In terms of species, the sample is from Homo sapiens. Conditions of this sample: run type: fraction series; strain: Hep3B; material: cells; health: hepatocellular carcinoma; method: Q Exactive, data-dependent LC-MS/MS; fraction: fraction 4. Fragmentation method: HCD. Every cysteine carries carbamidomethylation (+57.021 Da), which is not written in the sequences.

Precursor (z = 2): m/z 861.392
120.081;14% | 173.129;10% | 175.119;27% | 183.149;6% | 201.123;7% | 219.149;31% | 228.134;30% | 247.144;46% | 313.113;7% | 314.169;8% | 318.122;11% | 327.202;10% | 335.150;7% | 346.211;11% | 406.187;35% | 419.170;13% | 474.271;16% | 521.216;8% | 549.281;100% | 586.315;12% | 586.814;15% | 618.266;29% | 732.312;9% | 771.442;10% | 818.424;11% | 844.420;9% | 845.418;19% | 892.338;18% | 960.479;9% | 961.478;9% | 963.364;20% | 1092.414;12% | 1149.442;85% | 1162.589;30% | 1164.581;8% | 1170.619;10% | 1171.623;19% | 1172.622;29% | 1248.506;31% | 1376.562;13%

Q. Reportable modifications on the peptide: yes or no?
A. Yes, the peptide has deamidation on N12.

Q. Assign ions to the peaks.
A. 175.119 y1; 335.150 y2; 406.187 y3; 521.216 y4; 618.266 y5; 732.312 y6; 892.338 y7; 1092.414 y9; 1149.442 y10; 1248.506 y11; 1376.562 y12; 247.144 b2; 346.211 b3; 474.271 b4; 318.122 y2-NH3; 219.149 a2; 228.134 internal VQ; 327.202 internal VVQ; 120.081 imm F

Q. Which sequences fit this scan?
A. FVVQVGEACNPN[Deamidated]ACR
Posterior probability: 99%

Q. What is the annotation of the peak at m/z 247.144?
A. That's b2 at m/z 247.144, in other words the first 2 residues (FV), charge 1+.